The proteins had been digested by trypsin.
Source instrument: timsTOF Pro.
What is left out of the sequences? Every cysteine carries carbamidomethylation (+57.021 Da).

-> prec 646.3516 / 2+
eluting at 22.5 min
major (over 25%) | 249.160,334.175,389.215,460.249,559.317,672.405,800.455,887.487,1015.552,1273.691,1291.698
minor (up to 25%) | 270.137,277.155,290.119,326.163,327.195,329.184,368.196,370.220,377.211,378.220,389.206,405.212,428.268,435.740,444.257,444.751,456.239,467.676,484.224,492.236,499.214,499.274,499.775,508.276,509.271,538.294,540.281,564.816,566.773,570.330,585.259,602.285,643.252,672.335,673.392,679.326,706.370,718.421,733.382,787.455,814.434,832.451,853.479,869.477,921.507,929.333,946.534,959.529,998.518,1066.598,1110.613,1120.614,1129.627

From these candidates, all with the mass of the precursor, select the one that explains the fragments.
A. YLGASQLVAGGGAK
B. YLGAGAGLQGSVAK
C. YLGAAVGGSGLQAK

A, sequence YLGASQLVAGGGAK.

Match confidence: 99%
Peak assignments: {"a2+": 249.16, "b2+": 277.16, "b3+": 334.18, "y5+": 389.22, "b4+": 405.21, "y10-NH3++": 435.74, "y10++": 444.26, "y6+": 460.25, "b5+": 492.24, "y12-H2O++": 499.27, "y12-NH3++": 499.78, "y12++": 508.28, "y7+": 559.32, "y13++": 564.82, "b6-H2O+": 602.29, "y8+": 672.41, "b7+": 733.38, "y9+": 800.46, "b8-H2O+": 814.43, "b8+": 832.45, "y10-H2O+": 869.48, "y10+": 887.49, "y12-NH3+": 998.52, "y12+": 1015.55, "y13-H2O+": 1110.61, "p+": 1291.70}